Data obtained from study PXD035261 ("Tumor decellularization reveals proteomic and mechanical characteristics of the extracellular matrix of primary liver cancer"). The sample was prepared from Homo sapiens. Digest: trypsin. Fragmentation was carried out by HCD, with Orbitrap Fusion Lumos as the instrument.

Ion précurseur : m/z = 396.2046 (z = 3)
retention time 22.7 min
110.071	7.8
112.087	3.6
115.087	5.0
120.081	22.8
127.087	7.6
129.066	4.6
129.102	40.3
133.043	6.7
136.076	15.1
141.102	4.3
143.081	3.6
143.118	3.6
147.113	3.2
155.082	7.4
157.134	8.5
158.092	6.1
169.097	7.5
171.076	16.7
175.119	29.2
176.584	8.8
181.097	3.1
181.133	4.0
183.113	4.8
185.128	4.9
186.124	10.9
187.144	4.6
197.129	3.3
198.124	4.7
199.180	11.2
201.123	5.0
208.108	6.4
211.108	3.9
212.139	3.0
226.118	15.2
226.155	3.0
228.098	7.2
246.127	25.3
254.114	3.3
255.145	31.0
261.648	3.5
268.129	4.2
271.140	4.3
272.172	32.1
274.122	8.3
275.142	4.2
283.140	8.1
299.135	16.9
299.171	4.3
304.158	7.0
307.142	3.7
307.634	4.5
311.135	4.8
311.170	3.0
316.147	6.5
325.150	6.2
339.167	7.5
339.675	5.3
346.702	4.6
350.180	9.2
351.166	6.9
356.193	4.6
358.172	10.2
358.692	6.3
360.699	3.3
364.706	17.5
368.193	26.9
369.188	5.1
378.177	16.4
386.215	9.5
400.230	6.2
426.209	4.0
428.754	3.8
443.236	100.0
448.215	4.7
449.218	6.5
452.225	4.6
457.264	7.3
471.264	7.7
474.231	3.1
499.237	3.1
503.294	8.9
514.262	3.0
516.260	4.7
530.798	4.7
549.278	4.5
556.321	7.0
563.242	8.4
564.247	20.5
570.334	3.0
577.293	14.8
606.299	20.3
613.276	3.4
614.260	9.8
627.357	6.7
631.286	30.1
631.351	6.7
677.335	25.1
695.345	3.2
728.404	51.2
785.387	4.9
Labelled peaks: 112.09: imm(R-NH3), 133.04: a1, 158.09: y1-NH3, 175.12: y1, 246.13: a2, 255.15: y2-NH3, 272.17: y2, 274.12: b2, 307.14: b5-H2O++, 307.63: b5-NH3++, 316.15: b5++, 358.17: int KND, 369.19: y3-NH3, 386.22: y3, 426.21: y4-NH3, 443.24: y4, 449.22: b8-H2O++, 499.24: b4-NH3, 516.26: b4, 556.32: y5, 613.28: b5-H2O, 614.26: b5-NH3, 631.29: b5, 785.39: y7
Interpretation: C[Carbamidomethyl]LKNDLGNPR (almost certain)
Mods: carbamidomethylation on C1 | Molecular formula: C48H83N17O16S | Calculated monoisotopic mass: 1185.5924 Da | Precursor error: -0.4 ppm | Share of listed intensity explained: 35% | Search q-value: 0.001 | Termini: one end was not made by the enzyme